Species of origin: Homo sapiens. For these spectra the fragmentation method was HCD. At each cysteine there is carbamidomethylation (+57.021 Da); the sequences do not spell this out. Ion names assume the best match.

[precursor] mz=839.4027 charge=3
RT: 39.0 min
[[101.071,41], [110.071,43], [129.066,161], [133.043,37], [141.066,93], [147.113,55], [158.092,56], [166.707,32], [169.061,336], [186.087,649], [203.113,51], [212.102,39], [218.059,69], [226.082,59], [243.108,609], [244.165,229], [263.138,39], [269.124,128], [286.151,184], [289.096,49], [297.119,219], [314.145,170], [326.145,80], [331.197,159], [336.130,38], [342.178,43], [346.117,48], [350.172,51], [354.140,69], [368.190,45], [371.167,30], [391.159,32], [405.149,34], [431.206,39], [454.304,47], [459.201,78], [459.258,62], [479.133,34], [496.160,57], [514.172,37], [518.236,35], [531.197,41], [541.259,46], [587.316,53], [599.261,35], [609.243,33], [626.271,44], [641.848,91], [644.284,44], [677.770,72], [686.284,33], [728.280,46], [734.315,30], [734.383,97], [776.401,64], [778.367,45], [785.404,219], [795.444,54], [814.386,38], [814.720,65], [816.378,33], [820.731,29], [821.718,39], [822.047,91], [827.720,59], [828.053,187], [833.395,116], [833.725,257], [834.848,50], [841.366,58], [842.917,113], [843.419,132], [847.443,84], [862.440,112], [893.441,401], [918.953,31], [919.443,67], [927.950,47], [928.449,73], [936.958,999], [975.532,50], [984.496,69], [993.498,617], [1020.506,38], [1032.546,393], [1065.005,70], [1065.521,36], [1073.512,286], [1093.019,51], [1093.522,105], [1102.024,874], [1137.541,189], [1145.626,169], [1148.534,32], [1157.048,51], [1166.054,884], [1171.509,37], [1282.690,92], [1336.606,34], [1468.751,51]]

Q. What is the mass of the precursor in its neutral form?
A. The m/z less the proton mass (1.00728), all multiplied by 3, is 2515.186 Da.

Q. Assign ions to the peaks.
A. 147.113 y1+ +K, 244.165 y2+ +P, 331.197 y3+ +S, 459.258 y4+ +Q, 587.316 y5+ +Q, 734.383 y6+ +F, 862.440 y7+ +Q, 975.532 y8+ +L, 1032.546 y9+ +G, 1145.626 y10+ +L, 1282.690 y11+ +H, 641.848 y11++, 1468.751 y13+ +GE, 785.404 y14++ +T, 842.917 y15++ +D, 893.441 y16++ +T, 936.958 y17++ +S, 993.498 y18++ +L, 1073.512 y19++ +C, 1102.024 y20++ +G, 1137.541 y21++ +A, 1166.054 y22++ +G, 186.087 b2+ +GQ, 243.108 b3+ +G, 314.145 b4+ +A, 371.167 b5+ +G, 531.197 b6+ +C, 644.284 b7+ +L, 686.284 b14++, 776.401 y14-H2O++, 927.950 y17-H2O++, 928.449 y17-NH3++, 984.496 y18-H2O++, 1065.005 y19-NH3++, 1093.019 y20-H2O++, 1157.048 y22-H2O++, 169.061 b2-NH3+, 226.082 b3-NH3+, 297.119 b4-NH3+, 354.140 b5-NH3+, 514.172 b6-NH3+, 626.271 b7-H2O+, 677.770 b14-NH3++, 734.315 b15-NH3++, 158.092 a2+, 286.151 a4+, 833.395 p-H2O+++, 833.725 p-NH3+++, 129.066 internal GA, 218.059 internal GC, 289.096 internal AGC, 346.117 internal GAGC, 101.071 imm. Q, 110.071 imm. H, 133.043 imm. C(cam), 843.419 y15++ iso1, 1093.522 y20-H2O++ iso1

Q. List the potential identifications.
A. {"GQGAGCLSTDTGEHLGLQFQQSPK": "firm, 99%"}

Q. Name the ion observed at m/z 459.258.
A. At m/z 459.258: y4+, corresponding to the last 4 residues (QSPK), charge 1+.